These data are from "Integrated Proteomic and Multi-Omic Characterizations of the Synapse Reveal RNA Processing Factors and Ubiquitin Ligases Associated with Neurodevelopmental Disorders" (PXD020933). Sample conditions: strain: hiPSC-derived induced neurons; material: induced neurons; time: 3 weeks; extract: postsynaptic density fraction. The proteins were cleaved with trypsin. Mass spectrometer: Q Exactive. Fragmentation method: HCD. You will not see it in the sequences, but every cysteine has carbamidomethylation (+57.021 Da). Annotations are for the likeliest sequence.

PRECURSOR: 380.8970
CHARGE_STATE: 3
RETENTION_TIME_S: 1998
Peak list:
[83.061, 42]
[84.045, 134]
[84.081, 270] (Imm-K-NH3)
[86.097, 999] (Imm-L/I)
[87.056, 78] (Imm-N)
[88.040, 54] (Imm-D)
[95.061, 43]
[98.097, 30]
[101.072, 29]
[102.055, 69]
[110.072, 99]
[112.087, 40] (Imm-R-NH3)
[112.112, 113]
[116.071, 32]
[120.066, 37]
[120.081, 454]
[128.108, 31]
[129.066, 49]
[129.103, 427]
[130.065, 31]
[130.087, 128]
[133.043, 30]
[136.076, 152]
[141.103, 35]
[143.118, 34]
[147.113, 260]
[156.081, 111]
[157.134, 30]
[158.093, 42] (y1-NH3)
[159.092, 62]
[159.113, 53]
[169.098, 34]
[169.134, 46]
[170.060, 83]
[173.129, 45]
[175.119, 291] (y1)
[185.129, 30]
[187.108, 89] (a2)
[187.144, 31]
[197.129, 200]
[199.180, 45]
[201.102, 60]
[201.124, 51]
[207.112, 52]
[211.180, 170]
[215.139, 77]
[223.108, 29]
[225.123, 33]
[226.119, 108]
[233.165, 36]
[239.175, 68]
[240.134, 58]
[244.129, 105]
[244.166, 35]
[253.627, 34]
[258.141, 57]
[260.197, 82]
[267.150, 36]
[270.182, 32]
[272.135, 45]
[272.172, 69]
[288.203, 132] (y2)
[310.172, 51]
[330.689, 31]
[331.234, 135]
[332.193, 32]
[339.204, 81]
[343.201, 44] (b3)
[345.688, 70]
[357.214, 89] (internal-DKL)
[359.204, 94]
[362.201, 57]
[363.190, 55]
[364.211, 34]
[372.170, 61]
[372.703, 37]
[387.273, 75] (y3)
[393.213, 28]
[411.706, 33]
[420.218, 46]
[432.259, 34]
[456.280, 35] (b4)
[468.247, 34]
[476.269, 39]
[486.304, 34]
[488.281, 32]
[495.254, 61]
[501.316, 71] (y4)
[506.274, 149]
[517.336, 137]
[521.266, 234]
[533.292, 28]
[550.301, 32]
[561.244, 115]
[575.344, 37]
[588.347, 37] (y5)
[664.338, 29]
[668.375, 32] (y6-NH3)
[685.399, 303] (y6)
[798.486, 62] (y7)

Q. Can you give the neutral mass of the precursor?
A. Evaluating 3 × (m/z − 1.00728) gives 1139.669 Da.

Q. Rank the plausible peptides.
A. VDKLPSNVLR, secure, 99%

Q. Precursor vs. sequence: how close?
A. Error +2.5 ppm vs. calculated m/z 380.8960.

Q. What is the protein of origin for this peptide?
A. Serine/threonine-protein kinase WNK3 (WNK3, Q9BYP7, Homo sapiens), residues 90 to 99.